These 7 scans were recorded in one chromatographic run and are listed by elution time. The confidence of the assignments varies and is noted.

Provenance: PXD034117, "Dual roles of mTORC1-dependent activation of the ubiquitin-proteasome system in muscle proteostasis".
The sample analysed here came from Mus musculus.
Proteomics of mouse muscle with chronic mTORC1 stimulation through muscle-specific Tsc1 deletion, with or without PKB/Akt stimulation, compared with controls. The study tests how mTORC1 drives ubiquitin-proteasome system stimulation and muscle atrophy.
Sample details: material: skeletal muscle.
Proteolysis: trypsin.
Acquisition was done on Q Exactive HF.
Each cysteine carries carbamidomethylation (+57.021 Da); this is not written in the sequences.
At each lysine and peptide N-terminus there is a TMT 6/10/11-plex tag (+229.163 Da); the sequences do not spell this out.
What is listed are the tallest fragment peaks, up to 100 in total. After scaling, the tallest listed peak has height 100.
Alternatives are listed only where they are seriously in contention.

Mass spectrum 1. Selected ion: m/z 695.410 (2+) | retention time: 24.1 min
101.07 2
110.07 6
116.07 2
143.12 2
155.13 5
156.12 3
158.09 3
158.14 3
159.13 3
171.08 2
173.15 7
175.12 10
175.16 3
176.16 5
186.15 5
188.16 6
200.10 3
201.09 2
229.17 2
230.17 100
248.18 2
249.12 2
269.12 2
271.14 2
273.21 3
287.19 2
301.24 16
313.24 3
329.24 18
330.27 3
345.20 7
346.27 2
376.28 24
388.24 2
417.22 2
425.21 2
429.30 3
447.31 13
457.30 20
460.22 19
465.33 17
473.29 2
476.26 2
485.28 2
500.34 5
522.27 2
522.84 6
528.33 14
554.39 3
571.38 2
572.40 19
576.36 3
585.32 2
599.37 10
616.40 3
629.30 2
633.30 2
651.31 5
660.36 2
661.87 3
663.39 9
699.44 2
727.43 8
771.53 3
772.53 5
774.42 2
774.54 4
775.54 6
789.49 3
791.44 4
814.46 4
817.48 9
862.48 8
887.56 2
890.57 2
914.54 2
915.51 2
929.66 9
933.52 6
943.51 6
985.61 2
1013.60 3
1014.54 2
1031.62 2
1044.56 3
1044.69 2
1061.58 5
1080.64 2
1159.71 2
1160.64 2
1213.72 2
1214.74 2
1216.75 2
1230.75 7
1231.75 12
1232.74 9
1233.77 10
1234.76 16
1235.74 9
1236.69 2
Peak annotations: Imm-Q at 101.07, intact tag at 230.17, internal-QAA at 271.14, a1 at 301.24, b1 at 329.24, y1 at 376.28, a2 at 429.30, y2 at 447.31, b2 at 457.30, a3 at 500.34, b3 at 528.33, a4 at 571.38, y3 at 576.36, b4 at 599.37, y4 at 663.39, a5 at 699.44, b5 at 727.43, y5-17 at 774.42, y5 at 791.44, b6 at 814.46, y6 at 862.48, y7-18 at 915.51, y7 at 933.52, b7 at 943.51, b8 at 1014.54, y8-17 at 1044.56, y8 at 1061.58
Proposed peptides:
1. VQAAQSEAK (0.99)
Elemental formula: C54[13C]8H106N14[15N]2O19
Explained intensity: 47%
Protein's organism: Mus musculus

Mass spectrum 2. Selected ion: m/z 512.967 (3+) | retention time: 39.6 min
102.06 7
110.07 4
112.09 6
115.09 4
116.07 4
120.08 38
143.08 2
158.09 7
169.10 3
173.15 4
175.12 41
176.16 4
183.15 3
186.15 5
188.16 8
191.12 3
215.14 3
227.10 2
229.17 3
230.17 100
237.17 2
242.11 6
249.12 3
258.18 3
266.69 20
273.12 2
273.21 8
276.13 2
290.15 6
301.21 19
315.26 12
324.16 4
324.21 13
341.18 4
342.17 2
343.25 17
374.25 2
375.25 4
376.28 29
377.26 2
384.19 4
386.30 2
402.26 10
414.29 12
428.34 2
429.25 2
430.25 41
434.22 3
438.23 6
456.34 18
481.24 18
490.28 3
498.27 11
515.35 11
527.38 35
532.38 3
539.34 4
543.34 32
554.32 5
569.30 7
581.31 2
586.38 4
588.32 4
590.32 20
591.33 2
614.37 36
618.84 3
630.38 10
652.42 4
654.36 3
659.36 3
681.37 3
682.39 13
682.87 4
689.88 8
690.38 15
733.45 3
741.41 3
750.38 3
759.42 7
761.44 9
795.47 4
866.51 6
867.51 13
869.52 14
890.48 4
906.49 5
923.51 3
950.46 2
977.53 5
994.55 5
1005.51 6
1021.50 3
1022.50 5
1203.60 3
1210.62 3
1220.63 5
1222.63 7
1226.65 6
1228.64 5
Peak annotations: Imm-E at 102.06, Imm-R-17 at 112.09, Imm-F at 120.08, intact tag at 230.17, y2-17^2 at 258.18, y2^2 at 266.69, a1 at 273.21, b1 at 301.21, y3^2 at 324.21, y1 at 376.28, a2 at 402.26, b2 at 430.25, y2 at 532.38, b3 at 543.34, y7^2 at 554.32, b8^2 at 581.31, a4 at 586.38, b4 at 614.37, y8^2 at 618.84, y3-17 at 630.38, a5 at 733.45, y4-17 at 759.42, b5 at 761.44, b6 at 890.48, y5-17 at 906.49, y5 at 923.51, y6-17 at 977.53, y6 at 994.55, b7 at 1005.51
Proposed peptides:
1. AEIAFEDRK (0.99)
Elemental formula: C63[13C]8H115N15[15N]2O20
Explained intensity: 48%
Protein's organism: Mus musculus
Likely interfering peptide: IIAPPER (2+, m/z 512.82): y1 at 175.12, b2 at 456.34, y4 at 498.27, b3 at 527.38, y5 at 569.30, y6 at 682.39

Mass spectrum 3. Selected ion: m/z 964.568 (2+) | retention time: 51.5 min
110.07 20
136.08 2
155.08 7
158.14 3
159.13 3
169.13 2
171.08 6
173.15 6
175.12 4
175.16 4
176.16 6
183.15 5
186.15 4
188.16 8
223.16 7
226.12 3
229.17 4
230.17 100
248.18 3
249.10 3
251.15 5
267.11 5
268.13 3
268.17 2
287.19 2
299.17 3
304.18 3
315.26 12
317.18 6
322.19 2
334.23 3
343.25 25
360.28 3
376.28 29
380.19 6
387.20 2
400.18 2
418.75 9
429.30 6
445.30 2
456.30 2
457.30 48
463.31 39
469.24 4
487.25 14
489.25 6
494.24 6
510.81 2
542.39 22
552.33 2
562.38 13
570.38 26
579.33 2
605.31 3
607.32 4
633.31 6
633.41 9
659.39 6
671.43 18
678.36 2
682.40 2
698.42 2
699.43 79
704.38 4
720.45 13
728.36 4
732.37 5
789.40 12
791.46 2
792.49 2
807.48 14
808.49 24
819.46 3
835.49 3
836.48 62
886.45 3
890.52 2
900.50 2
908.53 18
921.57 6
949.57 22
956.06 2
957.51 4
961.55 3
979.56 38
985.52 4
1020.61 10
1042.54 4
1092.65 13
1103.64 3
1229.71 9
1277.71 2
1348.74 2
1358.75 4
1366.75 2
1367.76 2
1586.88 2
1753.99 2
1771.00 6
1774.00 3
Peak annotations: Imm-H at 110.07, internal-HI-28 at 223.16, intact tag at 230.17, internal-EH-18 at 249.10, internal-HI at 251.15, internal-EH at 267.11, a1 at 315.26, internal-HIA at 322.19, b1 at 343.25, y1 at 376.28, internal-LEH at 380.19, a2 at 429.30, y2-18 at 445.30, b2 at 457.30, y2 at 463.31, internal-NLEH at 494.24, b7^2 at 510.81, a3 at 542.39, b8-18^2 at 552.33, y3 at 562.38, b3 at 570.38, y4 at 633.41, a4 at 671.43, b4-17 at 682.40, b4 at 699.43, y5 at 720.45, y6 at 807.48, a5 at 808.49, b5-17 at 819.46, b5 at 836.48, y7-18 at 890.52, y7 at 908.53, a6 at 921.57, b6 at 949.57, precursor-17^2 at 956.06, y8-18 at 961.55, y8 at 979.56, b7 at 1020.61, y9 at 1092.65, b8-18 at 1103.64, y10 at 1229.71, b10-18 at 1277.71, b11-18 at 1348.74, y11 at 1358.75, b11 at 1366.75, b11+i at 1367.76
Proposed peptides:
1. LNLEHIATSSAVSK (0.99)
Elemental formula: C79[13C]8H148N20[15N]2O26
Explained intensity: 77%
Protein's organism: Mus musculus

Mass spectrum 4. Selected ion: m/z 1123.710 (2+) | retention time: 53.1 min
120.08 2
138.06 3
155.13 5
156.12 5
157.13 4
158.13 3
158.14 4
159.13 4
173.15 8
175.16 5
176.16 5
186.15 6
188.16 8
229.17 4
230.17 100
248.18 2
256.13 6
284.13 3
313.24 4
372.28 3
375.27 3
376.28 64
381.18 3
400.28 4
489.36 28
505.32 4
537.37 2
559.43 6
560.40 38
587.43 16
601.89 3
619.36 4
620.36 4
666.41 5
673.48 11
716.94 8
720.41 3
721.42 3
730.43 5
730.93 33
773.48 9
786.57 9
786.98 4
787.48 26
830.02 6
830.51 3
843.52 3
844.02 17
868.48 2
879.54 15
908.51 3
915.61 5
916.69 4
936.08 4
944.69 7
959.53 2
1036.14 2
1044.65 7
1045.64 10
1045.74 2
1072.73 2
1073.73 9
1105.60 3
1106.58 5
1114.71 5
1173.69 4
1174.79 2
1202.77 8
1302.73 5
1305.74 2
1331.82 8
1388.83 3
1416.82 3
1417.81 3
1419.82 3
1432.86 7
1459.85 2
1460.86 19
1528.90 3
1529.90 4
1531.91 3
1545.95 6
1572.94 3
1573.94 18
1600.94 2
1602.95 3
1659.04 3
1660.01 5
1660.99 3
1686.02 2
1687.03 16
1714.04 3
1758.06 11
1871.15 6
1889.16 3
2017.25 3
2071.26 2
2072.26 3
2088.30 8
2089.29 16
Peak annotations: intact tag at 230.17, y1 at 376.28, y2 at 489.36, a1 at 559.43, y3 at 560.40, b1 at 587.43, b5^2 at 666.41, y4 at 673.48, b6^2 at 730.93, y5 at 786.57, b7^2 at 787.48, b8^2 at 844.02, b9^2 at 879.54, y6 at 915.61, a2 at 916.69, b10^2 at 936.08, b2 at 944.69, y7 at 1044.65, a3 at 1045.74, b3 at 1073.73, precursor-18^2 at 1114.71, y8 at 1173.69, b4 at 1202.77, y9 at 1302.73, b5 at 1331.82, a6 at 1432.86, b6 at 1460.86, a7 at 1545.95, b7 at 1573.94, a8 at 1659.04, y10 at 1660.01, b8 at 1687.03, b9 at 1758.06, b10 at 1871.15
Proposed peptides:
1. KKEEEELIALK (0.99)
Elemental formula: C91[13C]16H184N18[15N]4O28
Explained intensity: 67%

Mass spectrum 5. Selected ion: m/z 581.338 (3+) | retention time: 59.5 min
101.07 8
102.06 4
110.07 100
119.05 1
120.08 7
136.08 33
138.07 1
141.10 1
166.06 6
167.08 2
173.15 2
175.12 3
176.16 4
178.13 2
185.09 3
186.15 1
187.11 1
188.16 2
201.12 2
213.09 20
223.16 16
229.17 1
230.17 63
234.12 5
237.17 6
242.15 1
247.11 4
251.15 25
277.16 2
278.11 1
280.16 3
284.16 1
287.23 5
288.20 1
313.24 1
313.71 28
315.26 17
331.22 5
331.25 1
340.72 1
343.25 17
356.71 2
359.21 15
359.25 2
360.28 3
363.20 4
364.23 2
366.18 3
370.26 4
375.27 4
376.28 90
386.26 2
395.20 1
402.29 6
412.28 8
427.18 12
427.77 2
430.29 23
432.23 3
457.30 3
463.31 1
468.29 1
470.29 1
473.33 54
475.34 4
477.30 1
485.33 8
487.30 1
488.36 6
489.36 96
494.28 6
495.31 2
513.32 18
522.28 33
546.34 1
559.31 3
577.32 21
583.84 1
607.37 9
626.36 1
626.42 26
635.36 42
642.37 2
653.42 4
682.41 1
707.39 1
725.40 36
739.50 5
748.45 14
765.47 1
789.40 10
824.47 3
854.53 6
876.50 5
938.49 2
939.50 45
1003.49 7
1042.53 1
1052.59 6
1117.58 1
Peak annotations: Imm-H at 110.07, internal-PD-28 at 185.09, internal-PD at 213.09, internal-LH-28 at 223.16, intact tag at 230.17, internal-LH at 251.15, y3^2 at 313.71, a1 at 315.26, b1 at 343.25, y1-17 at 359.25, internal-LHI at 364.23, internal-DLH at 366.18, y4^2 at 370.26, y1 at 376.28, a2 at 402.29, b2-18 at 412.28, internal-PDVD at 427.18, y5^2 at 427.77, b2 at 430.29, y6^2 at 477.30, y2 at 489.36, b3-64 at 513.32, b3-18 at 559.31, b3 at 577.32, y3 at 626.42, b5-64 at 725.40, y4 at 739.50, b5 at 789.40, b6-64 at 824.47, y5 at 854.53, b7-64 at 939.50, b7 at 1003.49, b8-64 at 1052.59
Proposed peptides:
1. ISM(ox)PDVDLHIK (0.50)
2. ISM(ox)PDVDLHLK (0.50)
The sequence fits with Ile and with Leu.

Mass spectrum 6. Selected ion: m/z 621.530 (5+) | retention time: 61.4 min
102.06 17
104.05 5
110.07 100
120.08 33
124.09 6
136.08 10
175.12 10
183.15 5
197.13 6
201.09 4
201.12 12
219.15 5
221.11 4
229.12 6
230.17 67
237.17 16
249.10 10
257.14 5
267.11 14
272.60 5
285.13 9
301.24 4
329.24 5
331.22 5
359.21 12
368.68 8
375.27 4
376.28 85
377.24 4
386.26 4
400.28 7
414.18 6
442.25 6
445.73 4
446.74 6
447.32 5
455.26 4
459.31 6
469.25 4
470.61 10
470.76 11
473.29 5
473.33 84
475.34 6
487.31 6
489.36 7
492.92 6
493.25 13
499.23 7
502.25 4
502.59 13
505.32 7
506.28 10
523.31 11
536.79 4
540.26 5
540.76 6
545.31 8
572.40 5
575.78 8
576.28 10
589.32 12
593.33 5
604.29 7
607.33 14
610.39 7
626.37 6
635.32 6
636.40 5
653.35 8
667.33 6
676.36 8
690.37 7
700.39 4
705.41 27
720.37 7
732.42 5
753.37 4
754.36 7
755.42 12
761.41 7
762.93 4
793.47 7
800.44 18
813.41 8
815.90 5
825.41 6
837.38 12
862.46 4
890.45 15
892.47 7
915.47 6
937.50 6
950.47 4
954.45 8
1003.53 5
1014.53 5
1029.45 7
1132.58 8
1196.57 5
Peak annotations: Imm-E at 102.06, Imm-M at 104.05, Imm-H at 110.07, Imm-F at 120.08, internal-AE at 201.09, intact tag at 230.17, y2^2 at 237.17, internal-EH-18 at 249.10, internal-HF-28 at 257.14, internal-EH at 267.11, internal-HF at 285.13, a1 at 331.22, b1 at 359.21, y1 at 376.28, internal-EHF at 414.18, internal-EK-28 at 459.31, y8^3 at 470.61, internal-KD at 473.29, y2 at 473.33, internal-EK at 487.31, internal-HFVD at 499.23, b2 at 506.28, b3-18 at 589.32, b3 at 607.33, y3 at 610.39, b4-64 at 690.37, y8^2 at 705.41, b5-64 at 761.41, y9^2 at 762.93, internal-PTEKD at 800.44, b5 at 825.41, b6-64 at 890.45, internal-PTEKDH at 937.50, b6 at 954.45, b7-64 at 1003.53, b8-64 at 1132.58, b8 at 1196.57
Proposed peptides:
1. EFTM(ox)AEIEHFVDPTEKDHPK (0.99)
Elemental formula: C131[13C]12H218N29[15N]3O42S
Explained intensity: 62%
Protein's organism: Mus musculus

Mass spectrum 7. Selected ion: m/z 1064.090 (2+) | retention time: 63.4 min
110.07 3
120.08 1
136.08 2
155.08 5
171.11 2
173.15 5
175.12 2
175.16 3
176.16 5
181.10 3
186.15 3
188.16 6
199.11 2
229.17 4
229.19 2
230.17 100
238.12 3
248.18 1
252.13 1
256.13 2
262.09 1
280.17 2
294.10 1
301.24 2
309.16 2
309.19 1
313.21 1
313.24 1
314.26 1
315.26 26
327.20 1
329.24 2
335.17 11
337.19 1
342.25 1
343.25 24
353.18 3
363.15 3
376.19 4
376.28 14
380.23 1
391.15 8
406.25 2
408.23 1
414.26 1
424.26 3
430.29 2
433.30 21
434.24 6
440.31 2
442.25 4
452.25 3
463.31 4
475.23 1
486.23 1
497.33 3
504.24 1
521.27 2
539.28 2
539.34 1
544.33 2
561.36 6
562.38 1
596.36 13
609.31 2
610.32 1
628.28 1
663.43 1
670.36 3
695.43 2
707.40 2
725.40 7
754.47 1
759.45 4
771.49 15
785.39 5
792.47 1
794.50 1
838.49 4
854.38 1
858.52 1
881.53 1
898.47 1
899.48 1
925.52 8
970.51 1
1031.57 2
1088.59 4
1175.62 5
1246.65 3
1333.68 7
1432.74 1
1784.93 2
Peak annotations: Imm-Y at 136.08, intact tag at 230.17, internal-GPT-18 at 238.12, internal-PGP at 252.13, internal-GPT at 256.13, a1 at 315.26, b1 at 343.25, internal-PGPT at 353.18, y1 at 376.28, y2 at 433.30, b2 at 440.31, internal-PGPTV at 452.25, b3 at 497.33, internal-PGPTVS at 539.28, y3 at 596.36, b5 at 695.43, y4-18 at 707.40, y4 at 725.40, b6 at 794.50, y5 at 838.49, b7 at 881.53, y6 at 925.52, y7 at 1088.59, y8 at 1175.62, y9 at 1246.65, y10 at 1333.68, y11 at 1432.74, y15 at 1784.93
Proposed peptides:
1. LPGPTVSASYSLEYGK (0.99)
Elemental formula: C92[13C]8H157N19[15N]2O29
Explained intensity: 61%
Protein's organism: Mus musculus